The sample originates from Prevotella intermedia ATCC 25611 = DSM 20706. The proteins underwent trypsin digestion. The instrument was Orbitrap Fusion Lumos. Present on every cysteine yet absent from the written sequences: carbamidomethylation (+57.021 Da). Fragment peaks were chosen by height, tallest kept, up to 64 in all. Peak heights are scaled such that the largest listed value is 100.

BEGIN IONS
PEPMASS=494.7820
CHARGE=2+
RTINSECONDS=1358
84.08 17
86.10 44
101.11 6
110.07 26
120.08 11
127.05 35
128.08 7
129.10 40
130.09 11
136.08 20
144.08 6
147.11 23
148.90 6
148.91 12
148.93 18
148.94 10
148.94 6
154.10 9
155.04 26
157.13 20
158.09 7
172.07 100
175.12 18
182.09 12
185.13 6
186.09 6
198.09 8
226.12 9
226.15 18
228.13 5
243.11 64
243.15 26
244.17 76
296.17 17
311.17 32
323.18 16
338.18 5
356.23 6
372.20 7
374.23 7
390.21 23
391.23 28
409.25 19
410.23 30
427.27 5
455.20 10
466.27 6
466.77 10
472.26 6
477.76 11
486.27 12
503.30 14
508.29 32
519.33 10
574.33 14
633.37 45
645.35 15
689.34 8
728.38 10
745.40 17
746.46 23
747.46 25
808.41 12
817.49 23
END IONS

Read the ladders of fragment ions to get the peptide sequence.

Taking the precursor at m/z 494.7820 with its charge of 2+, we get a neutral mass of 987.549 Da.

Take water plus a proton (19.018) as the start and read the y series from the C-terminus:
y1 147.11: +128.09 = K
y2 244.17: +97.06 = P
y3 391.23: +147.06 = F
y4 519.33: +128.10 = K
y5 633.37: +114.04 = N
y6 746.46: +113.09 = L/I
y7 817.49: +71.03 = A
Remainder from the last y ion to MH+: 171.07 = tentatively G + N, order unknown

Reading the b ions from the N-terminus, with a proton (1.007) as the start:
b2 172.07: +171.06 = tentatively G + N, order unknown
b3 243.11: +71.04 = A
b? 745.40: +502.29 = a gap of unknown composition
Delta mass, final b ion to full peptide (MH+ minus water): 225.15 = tentatively K + P, order unknown

Result: [gap 171.06]ALNKFPK, incomplete where a mass is shown. L stands for leucine or isoleucine, which have the same mass.

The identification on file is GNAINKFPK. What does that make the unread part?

- GN: calculated 171.064, observed 171.06
Whole peptide: calculated 987.550 Da, measured 987.549.

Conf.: near certain
Matched peaks: 84.08 = Imm-K-NH3 | 86.10 = Imm-L/I | 101.11 = Imm-K | 120.08 = Imm-F | 129.10 = y1-H2O | 130.09 = y1-NH3 | 144.08 = a2 | 147.11 = y1 | 155.04 = b2-NH3 | 157.13 = int AI-CO | 158.09 = int NA-CO | 172.07 = b2 | 185.13 = int AI | 186.09 = int NA | 226.15 = y2-H2O | 228.13 = int IN | 243.11 = b3 | 243.15 = int NK | 244.17 = y2 | 338.18 = b4-H2O | 356.23 = int INK | 390.21 = int NKF | 391.23 = y3 | 409.25 = y7++ | 427.27 = int AINK | 466.27 = y8++ | 486.27 = p-NH3++ | 503.30 = int INKF | 519.33 = y4 | 633.37 = y5 | 728.38 = b7-NH3 | 745.40 = b7 | 746.46 = y6 | 817.49 = y7